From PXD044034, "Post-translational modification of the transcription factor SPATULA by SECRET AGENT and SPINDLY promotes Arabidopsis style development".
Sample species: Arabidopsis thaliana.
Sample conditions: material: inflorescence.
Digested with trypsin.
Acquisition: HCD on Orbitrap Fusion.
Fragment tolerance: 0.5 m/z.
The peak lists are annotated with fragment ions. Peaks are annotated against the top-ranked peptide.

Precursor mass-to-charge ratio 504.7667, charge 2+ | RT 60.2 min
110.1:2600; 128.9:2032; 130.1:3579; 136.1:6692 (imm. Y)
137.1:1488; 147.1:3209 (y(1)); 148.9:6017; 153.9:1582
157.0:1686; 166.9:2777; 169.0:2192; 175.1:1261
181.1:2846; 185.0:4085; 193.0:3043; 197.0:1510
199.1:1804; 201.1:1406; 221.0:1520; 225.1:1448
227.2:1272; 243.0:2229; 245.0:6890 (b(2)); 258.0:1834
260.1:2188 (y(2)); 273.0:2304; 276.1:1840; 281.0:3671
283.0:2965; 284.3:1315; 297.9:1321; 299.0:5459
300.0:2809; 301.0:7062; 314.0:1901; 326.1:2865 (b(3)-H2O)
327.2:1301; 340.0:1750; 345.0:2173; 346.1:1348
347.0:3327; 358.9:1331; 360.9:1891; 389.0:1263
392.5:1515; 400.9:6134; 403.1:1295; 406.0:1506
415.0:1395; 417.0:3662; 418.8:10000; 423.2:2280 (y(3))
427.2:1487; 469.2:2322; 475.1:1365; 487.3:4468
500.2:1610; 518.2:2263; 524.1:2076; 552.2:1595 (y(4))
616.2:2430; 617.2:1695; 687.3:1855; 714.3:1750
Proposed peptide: DEVIEYLK
Certainty: 98%
Other contenders: -
Mods: none | Elemental formula: C46H73N9O16 | Calculated mass: 1007.5175 Da | Precursor error: +1.3 ppm | Share of listed intensity explained: 15% | Neutral mass: 1007.519 Da | Specificity: one end was not made by the enzyme | Residues whose order the peaks leave open: D1-E2, V3-I4